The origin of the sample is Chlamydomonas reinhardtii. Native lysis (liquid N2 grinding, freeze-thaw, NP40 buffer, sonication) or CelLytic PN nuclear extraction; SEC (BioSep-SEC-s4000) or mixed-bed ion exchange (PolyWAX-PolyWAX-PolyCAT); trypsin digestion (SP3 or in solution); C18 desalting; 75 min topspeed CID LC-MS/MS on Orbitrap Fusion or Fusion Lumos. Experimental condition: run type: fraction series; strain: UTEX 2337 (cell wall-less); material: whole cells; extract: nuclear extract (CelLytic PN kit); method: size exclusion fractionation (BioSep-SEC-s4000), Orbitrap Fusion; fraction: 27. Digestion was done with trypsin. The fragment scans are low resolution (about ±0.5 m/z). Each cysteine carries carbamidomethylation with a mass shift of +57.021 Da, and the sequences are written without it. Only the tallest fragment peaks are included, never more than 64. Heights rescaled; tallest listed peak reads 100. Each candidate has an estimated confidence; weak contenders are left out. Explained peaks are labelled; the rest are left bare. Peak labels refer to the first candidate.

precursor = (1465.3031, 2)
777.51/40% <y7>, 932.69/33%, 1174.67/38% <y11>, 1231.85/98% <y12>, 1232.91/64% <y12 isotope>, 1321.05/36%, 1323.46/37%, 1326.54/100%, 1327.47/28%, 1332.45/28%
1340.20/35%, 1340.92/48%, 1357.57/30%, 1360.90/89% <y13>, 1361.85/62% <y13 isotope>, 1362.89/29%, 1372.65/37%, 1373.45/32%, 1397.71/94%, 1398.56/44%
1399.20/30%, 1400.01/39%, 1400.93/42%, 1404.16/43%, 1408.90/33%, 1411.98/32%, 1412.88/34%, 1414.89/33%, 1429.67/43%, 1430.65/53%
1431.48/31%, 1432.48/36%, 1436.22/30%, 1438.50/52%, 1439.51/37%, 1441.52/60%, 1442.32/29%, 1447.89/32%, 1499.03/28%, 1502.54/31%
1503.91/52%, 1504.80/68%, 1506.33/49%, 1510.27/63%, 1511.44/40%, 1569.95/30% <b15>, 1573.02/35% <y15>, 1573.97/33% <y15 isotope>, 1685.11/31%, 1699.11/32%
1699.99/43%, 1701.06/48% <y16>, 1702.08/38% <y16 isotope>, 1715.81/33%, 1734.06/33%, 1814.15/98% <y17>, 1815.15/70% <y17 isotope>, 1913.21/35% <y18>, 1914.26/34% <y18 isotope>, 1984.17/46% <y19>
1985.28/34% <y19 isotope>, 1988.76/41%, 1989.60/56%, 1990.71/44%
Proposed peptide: ALTGYEDPVAVLQLVEGGQLVLFDLAAK
Certainty: probable, 90%
PTMs: none | Theoretical neutral mass: 2928.5848 Da | Mass error: +2.3 ppm | Cleavages seen: 9 of 27 | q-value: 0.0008 | Source protein: V-SNARE coiled-coil homology domain-containing protein (CHLRE_12g558250v5, A0A2K3D5P0) | Species: Chlamydomonas reinhardtii | Residues the ladder does not order: A1-V9, L14-V15, G18-V21, L22-K28